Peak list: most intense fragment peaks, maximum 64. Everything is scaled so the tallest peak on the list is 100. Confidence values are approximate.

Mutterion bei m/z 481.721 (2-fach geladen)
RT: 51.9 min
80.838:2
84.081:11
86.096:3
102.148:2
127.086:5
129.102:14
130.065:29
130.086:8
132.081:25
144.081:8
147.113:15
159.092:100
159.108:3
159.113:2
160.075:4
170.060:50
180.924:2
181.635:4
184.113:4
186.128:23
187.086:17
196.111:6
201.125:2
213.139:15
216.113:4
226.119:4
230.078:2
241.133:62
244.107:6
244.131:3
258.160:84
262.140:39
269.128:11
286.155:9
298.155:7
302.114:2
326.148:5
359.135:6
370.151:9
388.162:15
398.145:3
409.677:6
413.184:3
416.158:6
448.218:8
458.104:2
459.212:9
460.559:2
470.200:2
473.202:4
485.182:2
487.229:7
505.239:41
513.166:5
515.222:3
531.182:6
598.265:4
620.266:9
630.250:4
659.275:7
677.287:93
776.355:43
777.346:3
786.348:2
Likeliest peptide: WVGDGWDK (confidence 0.99)
PTMs: none; Molecular formula: C45H59N11O13; Monoisotopic mass: 961.4294 Da; Bond coverage: 7 of 7
Annotation: 147.113 y1 | 262.140 y2 | 448.218 y3 | 505.239 y4 | 620.266 y5 | 677.287 y6 | 776.355 y7 | 286.155 b2 | 515.222 b5 | 129.102 y1-H2O | 130.086 y1-NH3 | 244.131 y2-H2O | 487.229 y4-H2O | 659.275 y6-H2O | 258.160 a2 | 216.113 int(GW-CO) | 230.078 int(GDG) | 244.107 int(GW) | 302.114 int(WD) | 359.135 int(DGW) | 416.158 int(GDGW) | 84.081 imm(K-NH3) | 159.092 imm(W)

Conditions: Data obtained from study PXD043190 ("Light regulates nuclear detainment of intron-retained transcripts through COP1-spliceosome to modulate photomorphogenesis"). The analysed material came from Arabidopsis thaliana. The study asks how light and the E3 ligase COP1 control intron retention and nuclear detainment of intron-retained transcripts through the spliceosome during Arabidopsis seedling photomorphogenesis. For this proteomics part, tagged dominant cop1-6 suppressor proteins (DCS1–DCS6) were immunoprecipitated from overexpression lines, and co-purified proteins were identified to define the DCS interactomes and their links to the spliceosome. Experimental condition: genotype: DCS3 overexpression (HA tag); treatment: immunoprecipitation bait DCS3 (HA tag). The proteins had been digested by trypsin. The measurements used Orbitrap Fusion as the mass spectrometer and HCD for fragmentation.